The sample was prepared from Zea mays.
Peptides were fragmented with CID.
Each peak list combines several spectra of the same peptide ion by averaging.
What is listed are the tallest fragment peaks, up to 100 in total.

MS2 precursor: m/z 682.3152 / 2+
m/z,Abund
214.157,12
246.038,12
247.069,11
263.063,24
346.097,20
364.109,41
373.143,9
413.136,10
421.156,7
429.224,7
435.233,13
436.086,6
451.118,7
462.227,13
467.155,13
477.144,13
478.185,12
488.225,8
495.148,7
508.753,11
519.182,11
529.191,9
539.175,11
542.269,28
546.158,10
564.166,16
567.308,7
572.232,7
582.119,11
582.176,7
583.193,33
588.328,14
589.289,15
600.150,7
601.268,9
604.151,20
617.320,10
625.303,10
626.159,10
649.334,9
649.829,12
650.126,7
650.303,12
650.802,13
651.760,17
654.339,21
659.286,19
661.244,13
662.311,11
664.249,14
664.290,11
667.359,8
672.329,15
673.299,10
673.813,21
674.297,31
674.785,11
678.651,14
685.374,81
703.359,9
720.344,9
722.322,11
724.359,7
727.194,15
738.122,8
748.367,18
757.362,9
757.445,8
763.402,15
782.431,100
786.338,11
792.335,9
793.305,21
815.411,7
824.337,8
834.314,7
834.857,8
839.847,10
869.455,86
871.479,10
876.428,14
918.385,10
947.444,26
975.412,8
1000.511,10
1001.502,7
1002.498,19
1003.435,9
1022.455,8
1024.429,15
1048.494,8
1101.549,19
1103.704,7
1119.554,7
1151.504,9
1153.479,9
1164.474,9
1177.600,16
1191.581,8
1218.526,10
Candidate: DM[Oxidation]TMSPPGPSTVK (0.99)
Modifications: oxidation on M2
Formula: C56H94N14O21S2
Stretches of unproven order: D1-M2, G8-K13
Peak assignments:
mz,ion
263.06,b2
346.10,b3-H2O
364.11,b3
435.23,y9^2
467.16,a4
477.14,b4-H2O
495.15,b4
542.27,y11-H2O^2
564.17,b5-H2O
582.18,b5
588.33,y6
650.30,parent-CH4SO^2
650.80,parent-CH4SO^2 13C
667.36,y7-H2O
673.30,parent-H2O^2
685.37,y7
782.43,y8
869.46,y9
1000.51,y10
1001.50,y10 13C
1101.55,y11